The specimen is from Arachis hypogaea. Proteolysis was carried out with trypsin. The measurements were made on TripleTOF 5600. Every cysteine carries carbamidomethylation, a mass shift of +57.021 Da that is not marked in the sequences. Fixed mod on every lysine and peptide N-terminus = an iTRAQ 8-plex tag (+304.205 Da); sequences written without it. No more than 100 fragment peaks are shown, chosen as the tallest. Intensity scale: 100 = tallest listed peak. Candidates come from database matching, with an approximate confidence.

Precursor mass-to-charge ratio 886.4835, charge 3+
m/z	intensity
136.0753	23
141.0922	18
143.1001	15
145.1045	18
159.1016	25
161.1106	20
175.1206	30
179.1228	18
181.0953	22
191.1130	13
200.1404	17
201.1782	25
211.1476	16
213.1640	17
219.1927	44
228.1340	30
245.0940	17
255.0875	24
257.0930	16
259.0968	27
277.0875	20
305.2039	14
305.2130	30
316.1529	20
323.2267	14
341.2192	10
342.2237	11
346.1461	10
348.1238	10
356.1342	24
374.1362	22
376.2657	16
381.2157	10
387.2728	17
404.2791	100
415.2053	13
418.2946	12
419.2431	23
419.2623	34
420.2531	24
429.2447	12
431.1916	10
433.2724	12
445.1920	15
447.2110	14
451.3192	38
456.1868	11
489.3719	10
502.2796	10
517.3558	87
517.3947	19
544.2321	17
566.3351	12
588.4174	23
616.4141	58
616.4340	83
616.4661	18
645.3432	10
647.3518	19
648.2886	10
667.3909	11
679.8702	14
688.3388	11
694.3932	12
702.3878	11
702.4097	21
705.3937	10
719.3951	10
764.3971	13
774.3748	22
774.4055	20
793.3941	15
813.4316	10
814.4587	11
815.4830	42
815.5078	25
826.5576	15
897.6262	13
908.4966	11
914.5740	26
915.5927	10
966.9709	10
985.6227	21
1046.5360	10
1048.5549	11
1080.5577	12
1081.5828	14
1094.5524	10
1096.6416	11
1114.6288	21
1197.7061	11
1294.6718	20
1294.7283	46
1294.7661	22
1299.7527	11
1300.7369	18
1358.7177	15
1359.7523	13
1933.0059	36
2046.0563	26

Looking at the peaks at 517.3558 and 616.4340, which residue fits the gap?
The gap amounts to 99.0782; the matching residue is valine (V) at residue mass 99.0684.

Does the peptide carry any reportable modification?
Yep: oxidation on M12.

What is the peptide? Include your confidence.
VLVPIADGTEPM(ox)EAVITVDVLR, confident

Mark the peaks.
{"175.1206": "y1", "305.2130": "intact tag", "316.1529": "internal-TVD", "348.1238": "internal-M(ox)EA", "374.1362": "internal-EPM(ox)", "387.2728": "y3", "404.2791": "b1", "489.3719": "a2", "517.3558": "b2", "616.4340": "b3", "679.8702": "y12(2+)", "702.4097": "y6", "815.5078": "y7", "826.5576": "b5", "914.5740": "y8", "985.6227": "y9", "1096.6416": "y10-H2O", "1114.6288": "y10", "1294.7283": "y12-CH4SO", "1299.7527": "b10", "1358.7177": "y12"}

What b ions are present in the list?
b1, b2, b3, b5 and b10.

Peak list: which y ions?
y1, y3, y6, y7, y8, y9, y10 and y12.

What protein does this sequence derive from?
DJ-1/PfpI domain-containing protein (Ahy_A07g037274, A0A445CI93), residues 46 to 67 (shared; other genes: 1).